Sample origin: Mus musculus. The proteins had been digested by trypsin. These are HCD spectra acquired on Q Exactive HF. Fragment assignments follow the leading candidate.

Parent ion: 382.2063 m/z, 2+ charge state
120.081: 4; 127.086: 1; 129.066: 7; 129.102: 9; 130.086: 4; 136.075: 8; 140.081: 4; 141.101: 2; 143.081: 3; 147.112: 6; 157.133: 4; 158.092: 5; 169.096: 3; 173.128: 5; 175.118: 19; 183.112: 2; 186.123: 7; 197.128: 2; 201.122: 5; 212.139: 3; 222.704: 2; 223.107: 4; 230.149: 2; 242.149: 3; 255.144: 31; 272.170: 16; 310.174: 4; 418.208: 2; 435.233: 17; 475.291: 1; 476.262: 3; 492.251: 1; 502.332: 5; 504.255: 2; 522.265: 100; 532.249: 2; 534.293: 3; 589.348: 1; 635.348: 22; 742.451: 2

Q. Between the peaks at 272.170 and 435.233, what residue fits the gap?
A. Peak-to-peak difference 163.063; matches tyrosine (Y), residue mass 163.063.

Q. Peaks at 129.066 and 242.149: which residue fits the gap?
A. Between the peaks lies a gap of 113.083, matching leucine or isoleucine (L/I), for which the residue mass is 113.084.

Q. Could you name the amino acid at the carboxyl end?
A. It is arginine (R).

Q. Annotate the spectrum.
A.
175.12,y1 +R
272.17,y2 +P
435.23,y3 +Y
522.27,y4 +S
635.35,y5 +I
129.07,b2 +GA
242.15,b3 +I
158.09,y1-NH3
255.14,y2-NH3
418.21,y3-NH3
504.26,y4-H2O
173.13,internal IS-CO
183.11,internal IS-H2O
201.12,internal IS
136.08,imm Y

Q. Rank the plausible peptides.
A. GAISYPR
Reliability: 0.98

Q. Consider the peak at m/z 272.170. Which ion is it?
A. The peak at m/z 272.170 is y2: the last 2 residues (PR), charge 1+.

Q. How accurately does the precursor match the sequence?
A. The error is -5.7 ppm, given a calculated m/z of 382.2085.